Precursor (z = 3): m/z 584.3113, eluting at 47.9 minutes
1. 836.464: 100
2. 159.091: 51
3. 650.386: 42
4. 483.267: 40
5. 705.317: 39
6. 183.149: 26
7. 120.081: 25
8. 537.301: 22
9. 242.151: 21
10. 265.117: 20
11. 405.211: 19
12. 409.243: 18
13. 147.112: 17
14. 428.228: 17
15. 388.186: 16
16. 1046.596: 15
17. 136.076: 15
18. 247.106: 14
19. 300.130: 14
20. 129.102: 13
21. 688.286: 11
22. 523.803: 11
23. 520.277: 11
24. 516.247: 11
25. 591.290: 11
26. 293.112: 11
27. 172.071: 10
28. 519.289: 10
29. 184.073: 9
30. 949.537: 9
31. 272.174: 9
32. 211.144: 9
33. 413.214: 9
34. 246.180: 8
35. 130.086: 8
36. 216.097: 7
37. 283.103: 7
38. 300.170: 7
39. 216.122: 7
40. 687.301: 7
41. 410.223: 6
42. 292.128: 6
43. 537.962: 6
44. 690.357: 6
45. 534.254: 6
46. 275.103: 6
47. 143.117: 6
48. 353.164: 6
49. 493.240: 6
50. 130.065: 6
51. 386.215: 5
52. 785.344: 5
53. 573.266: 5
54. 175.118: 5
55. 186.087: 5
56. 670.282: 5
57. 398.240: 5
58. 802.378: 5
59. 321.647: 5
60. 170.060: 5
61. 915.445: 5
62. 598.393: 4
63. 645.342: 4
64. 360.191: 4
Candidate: EYLQGNPLWLQYVK (0.99)
Precursor mass error: +1.7 ppm; Share of listed intensity explained: 76%; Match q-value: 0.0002; Order not fixed by the main ion series: E1-Y2, L3-Q4, G5-N6, P7-L8
Assignments:
m/z 129.102: y1-H2O
m/z 130.086: y1-NH3
m/z 136.076: imm. Y
m/z 147.112: y1
m/z 159.091: imm. W
m/z 172.071: internal-GN
m/z 183.149: internal-PL-CO
m/z 186.087: internal-QG
m/z 211.144: internal-PL
m/z 242.151: internal-LQ
m/z 246.180: y2
m/z 265.117: a2
m/z 272.174: internal-LW-CO
m/z 275.103: b2-H2O
m/z 292.128: internal-QY
m/z 293.112: b2
m/z 300.130: internal-QGN
m/z 300.170: internal-LW
m/z 388.186: b3-H2O
m/z 405.211: internal-YLQ
m/z 409.243: y3
m/z 410.223: y6-NH3^2
m/z 413.214: internal-LQGN
m/z 428.228: internal-WLQ
m/z 516.247: b4-H2O
m/z 519.289: y4-H2O
m/z 520.277: y4-NH3
m/z 523.803: y8^2
m/z 534.254: b4
m/z 537.301: y4
m/z 573.266: b5-H2O
m/z 591.290: internal-WLQY
m/z 650.386: y5
m/z 687.301: b6-H2O
m/z 688.286: b6-NH3
m/z 705.317: b6
m/z 785.344: b7-NH3
m/z 836.464: y6
m/z 915.445: b8
m/z 1046.596: y8

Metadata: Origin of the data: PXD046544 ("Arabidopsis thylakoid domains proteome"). The sample is from Arabidopsis thaliana. Recorded for this sample: strain: Col-0; genotype: wild type; material: thylakoid stroma lamellae fraction. The digestion used trypsin. The fragmentation method was HCD, and the measurements were made on Q Exactive.